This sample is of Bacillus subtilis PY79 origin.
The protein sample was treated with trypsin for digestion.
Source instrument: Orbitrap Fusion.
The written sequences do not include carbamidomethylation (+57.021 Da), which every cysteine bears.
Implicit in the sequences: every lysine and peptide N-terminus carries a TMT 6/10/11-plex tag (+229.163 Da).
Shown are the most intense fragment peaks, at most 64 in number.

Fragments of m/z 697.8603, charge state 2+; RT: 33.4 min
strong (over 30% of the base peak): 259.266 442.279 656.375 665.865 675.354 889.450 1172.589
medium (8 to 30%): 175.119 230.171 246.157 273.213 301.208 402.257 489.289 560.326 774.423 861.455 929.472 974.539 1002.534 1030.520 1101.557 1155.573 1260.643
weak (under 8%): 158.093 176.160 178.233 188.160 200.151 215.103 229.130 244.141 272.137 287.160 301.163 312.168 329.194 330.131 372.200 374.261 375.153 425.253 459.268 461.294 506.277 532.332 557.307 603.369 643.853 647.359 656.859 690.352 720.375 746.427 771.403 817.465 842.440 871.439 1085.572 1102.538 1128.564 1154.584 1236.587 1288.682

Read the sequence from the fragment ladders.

The precursor has m/z 697.8603 and charge 2+, which gives a neutral mass of 1393.706 Da.

y ladder (C-terminus first), start = water + proton (19.018):
y1 175.119: +156.101 = R
y2 246.157: +71.038 = A
y4 506.277: +260.120 = possibly L/I + M(+15.99), or P + Y (order not shown)
y6 720.375: +214.098 = possibly D + V (order not shown)
End of the y ladder to MH+: 674.34 = a stretch that the mass alone does not identify

Reading from the N-terminal end, the b series starts at a proton (1.007):
b1 301.208: +300.201 = A with the terminal +229.16
b2 402.257: +101.049 = T
b3 489.289: +87.032 = S
b4 560.326: +71.037 = A
b5 675.354: +115.028 = D
b6 774.423: +99.069 = V
b7 889.450: +115.027 = D
b8 1002.534: +113.084 = L/I
Difference between MH+ less water and the last b ion: 374.17 = a stretch that the mass alone does not identify

Between the cleavages of b 1002.534 and y 246.157, by the precursor mass: 147.03 = M(+15.99)

We match the spectrum to ATSADVDLM(+15.99)AR, calculated mass 1393.707 Da. The mass differences alone cannot distinguish L from I.

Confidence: 99%
Labelled peaks:
158.093 → y1-NH3
175.119 → y1
229.130 → y2-NH3
230.171 → intact tag
246.157 → y2
273.213 → a1
301.208 → b1
329.194 → y3-CH4SO
330.131 → int. DVD
374.261 → a2
375.153 → int. TSAD
402.257 → b2
442.279 → y4-CH4SO
461.294 → a3
489.289 → b3
506.277 → y4
532.332 → a4
557.307 → y5-CH4SO
560.326 → b4
647.359 → a5
656.375 → y6-CH4SO
665.865 → parent-CH4SO 2+
675.354 → b5
720.375 → y6
746.427 → a6
771.403 → y7-CH4SO
774.423 → b6
842.440 → y8-CH4SO
861.455 → a7
871.439 → b7-H2O
889.450 → b7
929.472 → y9-CH4SO
974.539 → a8
1002.534 → b8
1030.520 → y10-CH4SO
1085.572 → b9-CH4SO